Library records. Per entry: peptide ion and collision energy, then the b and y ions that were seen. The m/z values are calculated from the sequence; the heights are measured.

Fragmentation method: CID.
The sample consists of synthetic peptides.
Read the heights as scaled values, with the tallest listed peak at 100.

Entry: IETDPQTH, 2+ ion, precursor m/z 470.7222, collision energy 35
156.077	1	y1
243.134	49	b2
257.124	2	y2
344.182	6	b3
385.183	2	y3
414.180	2	y7^2+
459.209	12	b4
482.236	21	y4
556.261	1	b5
597.263	10	y5
684.320	1	b6
698.310	100	y6
785.368	2	b7
827.353	6	y7

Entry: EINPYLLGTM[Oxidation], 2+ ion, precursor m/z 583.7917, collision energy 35
166.053	5	y1
243.134	6	b2
267.101	6	y2
324.122	68	y3
357.177	13	b3
437.206	87	y4
454.230	5	b4
550.291	28	y5
617.293	19	b5
713.354	10	y6
730.377	88	b6
810.407	25	y7
843.461	100	b7
900.483	7	b8
924.450	5	y8
1001.530	21	b9

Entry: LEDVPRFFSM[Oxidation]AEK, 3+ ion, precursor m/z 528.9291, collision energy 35
243.134	9	b2
358.161	3	b3
429.229	2	b7^2+
457.229	2	b4
564.779	14	y9^2+
614.313	4	y10^2+
671.827	100	y11^2+
728.328	1	y6
736.348	20	y12^2+

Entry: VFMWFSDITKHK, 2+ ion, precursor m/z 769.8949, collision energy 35
247.144	8	b2
284.172	8	y2
378.185	8	b3
412.267	5	y3
414.732	1	y7^2+
513.314	8	y4
564.264	14	b4
581.306	17	y9^2+
626.398	23	y5
628.313	1	b10^2+
646.826	58	y10^2+
696.842	7	b11^2+
711.332	18	b5
720.361	17	y11^2+
741.425	100	y6
798.364	1	b6
828.457	38	y7
913.391	10	b7
975.526	57	y8
1026.475	7	b8
1127.523	5	b9
1161.605	31	y9
1255.618	6	b10
1292.646	18	y10
1392.677	3	b11

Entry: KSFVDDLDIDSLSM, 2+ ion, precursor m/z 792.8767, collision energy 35
237.090	8	y2
350.174	3	y3
403.208	4	b7^2+
437.206	3	y4
462.271	7	b4
517.264	3	b9^2+
552.233	9	y5
574.777	2	b10^2+
577.298	6	b5
618.293	16	b11^2+
665.317	32	y6
674.835	21	b12^2+
692.325	8	b6
718.351	100	b13^2+
780.344	7	y7
805.409	13	b7
893.428	4	y8
920.436	13	b8
1008.455	2	y9
1033.520	38	b9
1123.482	5	y10
1148.547	14	b10
1222.551	3	y11
1235.579	16	b11
1348.663	53	b12
1435.695	2	b13

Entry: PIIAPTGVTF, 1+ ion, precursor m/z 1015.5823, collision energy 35
324.228	2	b3
395.265	9	b4
492.318	2	b5
593.366	4	b6
621.324	100	y6
650.387	14	b7
692.361	52	y7
749.456	74	b8
805.445	10	y8
850.503	42	b9

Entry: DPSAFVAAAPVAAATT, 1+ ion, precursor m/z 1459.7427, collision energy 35
617.293	2	b6
630.346	27	y7
688.330	5	b7
701.383	14	y8
759.367	17	b8
772.420	4	y9
830.404	100	b9
843.457	5	y10
927.457	3	b10
942.525	2	y11
1026.526	17	b11
1089.594	2	y12
1097.563	27	b12
1168.600	56	b13
1239.637	88	b14
1247.663	2	y14
1340.684	91	b15
1344.716	2	y15

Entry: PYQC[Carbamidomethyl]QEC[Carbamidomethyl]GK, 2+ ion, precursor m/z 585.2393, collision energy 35
204.134	5	y2
261.123	27	b2
311.137	1	y5^2+
364.165	27	y3
389.182	27	b3
455.181	7	y7^2+
493.208	16	y4
536.713	38	y8^2+
549.213	16	b4
621.266	14	y5
677.271	10	b5
781.297	70	y6
806.314	13	b6
909.355	100	y7
966.344	8	b7
1023.366	5	b8
1072.419	20	y8

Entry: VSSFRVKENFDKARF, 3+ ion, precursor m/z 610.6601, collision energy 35
187.108	3	b2
261.163	2	y4^2+
318.677	1	y5^2+
322.187	3	y2
338.692	2	b6^2+
392.211	7	y6^2+
393.224	14	y3
421.208	2	b4
449.233	23	y7^2+
467.261	10	b8^2+
513.754	13	y8^2+
521.319	51	y4
524.283	8	b9^2+
577.309	46	b5
597.817	3	b10^2+
627.336	2	y10^2+
636.346	33	y5
655.330	31	b11^2+
676.378	5	b6
705.386	10	y11^2+
719.378	10	b12^2+
754.896	2	b13^2+
778.920	13	y12^2+
783.415	22	y6
804.473	16	b7
822.436	87	y13^2+
832.947	17	b14^2+
865.952	100	y14^2+
897.458	13	y7
933.515	16	b8
1026.500	6	y8
1047.558	2	b9